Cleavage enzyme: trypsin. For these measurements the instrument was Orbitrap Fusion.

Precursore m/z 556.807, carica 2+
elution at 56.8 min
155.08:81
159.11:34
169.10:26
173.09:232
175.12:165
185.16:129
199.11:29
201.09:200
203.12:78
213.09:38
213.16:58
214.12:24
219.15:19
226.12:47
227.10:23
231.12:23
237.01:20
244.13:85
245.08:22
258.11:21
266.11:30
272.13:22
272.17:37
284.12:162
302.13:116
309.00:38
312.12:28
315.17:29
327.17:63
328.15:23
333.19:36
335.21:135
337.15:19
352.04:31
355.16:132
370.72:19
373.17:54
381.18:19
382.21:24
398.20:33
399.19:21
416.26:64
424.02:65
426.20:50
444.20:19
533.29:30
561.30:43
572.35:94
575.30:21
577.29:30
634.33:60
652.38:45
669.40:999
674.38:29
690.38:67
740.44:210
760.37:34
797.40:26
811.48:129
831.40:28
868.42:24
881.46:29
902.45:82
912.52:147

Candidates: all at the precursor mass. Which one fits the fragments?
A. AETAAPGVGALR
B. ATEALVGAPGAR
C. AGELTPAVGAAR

AETAAPGVGALR, option A.

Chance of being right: 99%
Peaks accounted for: internal-PG 155.08 | internal-AP 169.10 | a2 173.09 | y1 175.12 | b2 201.09 | internal-GVG 214.12 | internal-APG 226.12 | internal-TAA 244.13 | b3-H2O 284.12 | b3 302.13 | y7 2+ 335.21 | b4-H2O 355.16 | y8 2+ 370.72 | b4 373.17 | y4 416.26 | b5-H2O 426.20 | b5 444.20 | y6 572.35 | y7-NH3 652.38 | y7 669.40 | y8 740.44 | y9 811.48 | y10 912.52